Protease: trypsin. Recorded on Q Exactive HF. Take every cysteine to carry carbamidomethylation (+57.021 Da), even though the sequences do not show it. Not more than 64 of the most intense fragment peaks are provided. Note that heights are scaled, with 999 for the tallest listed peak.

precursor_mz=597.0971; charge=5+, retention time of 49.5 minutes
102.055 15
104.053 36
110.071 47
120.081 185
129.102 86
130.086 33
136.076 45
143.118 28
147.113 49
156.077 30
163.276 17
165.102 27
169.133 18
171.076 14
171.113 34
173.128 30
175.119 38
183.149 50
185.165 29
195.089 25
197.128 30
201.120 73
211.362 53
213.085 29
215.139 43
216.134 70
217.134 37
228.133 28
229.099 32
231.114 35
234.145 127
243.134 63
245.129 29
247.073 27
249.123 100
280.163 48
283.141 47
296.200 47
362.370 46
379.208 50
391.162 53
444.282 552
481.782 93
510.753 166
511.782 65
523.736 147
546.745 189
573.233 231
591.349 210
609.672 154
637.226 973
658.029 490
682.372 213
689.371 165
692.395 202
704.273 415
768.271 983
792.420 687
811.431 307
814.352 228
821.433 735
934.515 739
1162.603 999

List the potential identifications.
KDM[+15.9949]MDMLEFAGLHGVKPMIETFPLSK, probable or KDMM[+15.9949]DMLEFAGLHGVKPMIETFPLSK, outside chance

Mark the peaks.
[(147.11, "y1+"), (234.15, "y2+"), (444.28, "y4+"), (591.35, "y5+"), (692.40, "y6+"), (821.43, "y7+"), (934.52, "y8+"), (1162.60, "y10+"), (792.42, "y14++"), (658.03, "y18+++"), (391.16, "b3+"), (637.23, "b5+"), (768.27, "b6+"), (129.10, "y1-H2O+"), (130.09, "y1-NH3+"), (573.23, "b5-CH4SO+"), (704.27, "b6-CH4SO+"), (216.13, "a2+"), (143.12, "GL-CO internal"), (171.11, "GL internal"), (195.09, "HG internal"), (215.14, "LE-CO internal"), (217.13, "ML-CO internal"), (229.10, "PM internal"), (231.11, "TF-H2O internal"), (243.13, "LE internal"), (245.13, "ML internal"), (247.07, "MD internal"), (249.12, "TF internal"), (379.21, "AGLH internal"), (102.06, "imm(E)"), (104.05, "imm(M)"), (110.07, "imm(H)"), (120.08, "imm(F)")]

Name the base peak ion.
The ion y10+ accounts for m/z 1162.603: the last 10 residues (PMIETFPLSK), charge 1+.

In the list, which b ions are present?
b3, b5 and b6.

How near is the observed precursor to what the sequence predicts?
The mass error is -2.7 ppm, as the calculated m/z is 597.0987.

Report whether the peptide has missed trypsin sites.
1, namely after K1.